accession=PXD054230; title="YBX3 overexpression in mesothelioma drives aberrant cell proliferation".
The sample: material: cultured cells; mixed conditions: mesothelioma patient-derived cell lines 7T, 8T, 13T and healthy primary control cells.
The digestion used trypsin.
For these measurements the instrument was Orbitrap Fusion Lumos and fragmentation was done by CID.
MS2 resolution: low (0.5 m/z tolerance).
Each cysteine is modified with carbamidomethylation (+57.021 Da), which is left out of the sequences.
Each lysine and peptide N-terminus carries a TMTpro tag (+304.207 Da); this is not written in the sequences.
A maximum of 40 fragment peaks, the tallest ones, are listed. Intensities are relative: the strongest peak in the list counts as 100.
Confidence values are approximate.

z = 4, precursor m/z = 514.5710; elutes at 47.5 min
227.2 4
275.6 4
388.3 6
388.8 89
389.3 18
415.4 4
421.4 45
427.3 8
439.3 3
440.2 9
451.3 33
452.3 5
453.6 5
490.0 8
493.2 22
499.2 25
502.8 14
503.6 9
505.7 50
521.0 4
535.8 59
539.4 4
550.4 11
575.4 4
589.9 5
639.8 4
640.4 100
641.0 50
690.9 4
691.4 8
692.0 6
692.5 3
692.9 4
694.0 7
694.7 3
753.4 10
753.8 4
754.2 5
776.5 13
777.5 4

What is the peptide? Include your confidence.
AAKPTTTPEVK
Confidence: 98%

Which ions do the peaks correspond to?
451.3 is y1; 550.4 is y2; 776.5 is y4; 388.8 is y4^2+; 439.3 is y5^2+; 490.0 is y6^2+; 440.2 is b3^2+; 539.4 is b5^2+; 589.9 is b6^2+; 640.4 is b7^2+; 753.4 is b9^2+; 452.3 is y1 isotope; 777.5 is y4 isotope

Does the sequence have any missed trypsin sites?
Zero.

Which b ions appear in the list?
b3, b5, b6, b7 and b9.

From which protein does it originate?
Microtubule-associated protein 1B (MAP1B, P46821), residues 2299 to 2309.

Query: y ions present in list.
y1, y2, y4, y5 and y6.